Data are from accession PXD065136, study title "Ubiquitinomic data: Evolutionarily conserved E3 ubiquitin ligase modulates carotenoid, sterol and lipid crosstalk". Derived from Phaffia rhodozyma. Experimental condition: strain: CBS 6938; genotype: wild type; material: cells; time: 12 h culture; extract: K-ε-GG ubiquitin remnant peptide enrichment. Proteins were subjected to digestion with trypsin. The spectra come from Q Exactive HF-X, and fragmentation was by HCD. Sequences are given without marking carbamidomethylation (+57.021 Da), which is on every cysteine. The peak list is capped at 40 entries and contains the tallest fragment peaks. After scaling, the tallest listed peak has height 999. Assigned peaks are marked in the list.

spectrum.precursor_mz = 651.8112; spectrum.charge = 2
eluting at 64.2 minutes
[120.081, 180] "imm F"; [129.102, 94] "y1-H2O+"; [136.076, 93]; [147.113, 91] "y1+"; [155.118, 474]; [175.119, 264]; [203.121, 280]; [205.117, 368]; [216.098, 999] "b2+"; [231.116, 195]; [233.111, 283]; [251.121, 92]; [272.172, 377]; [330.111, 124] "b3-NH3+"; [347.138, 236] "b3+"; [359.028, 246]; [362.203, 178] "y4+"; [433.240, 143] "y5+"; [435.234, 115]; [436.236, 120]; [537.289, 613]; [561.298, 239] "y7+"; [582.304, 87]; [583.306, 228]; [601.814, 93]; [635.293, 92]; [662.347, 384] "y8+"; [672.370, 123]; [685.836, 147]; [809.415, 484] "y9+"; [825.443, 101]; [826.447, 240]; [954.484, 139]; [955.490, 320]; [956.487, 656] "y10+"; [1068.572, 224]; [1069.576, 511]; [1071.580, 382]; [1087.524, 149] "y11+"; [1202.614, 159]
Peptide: TNMFFTGAAGTGK (99%)
Formula: C57H87N15O18S
Theoretical neutral mass: 1301.6074 Da
Error: +0.3 ppm
Explained intensity: 38%
From protein: ATP-dependent DNA helicase (A0A0F7SKB0)
Order taken from the database: T1-N2, G7-A8, G10-G12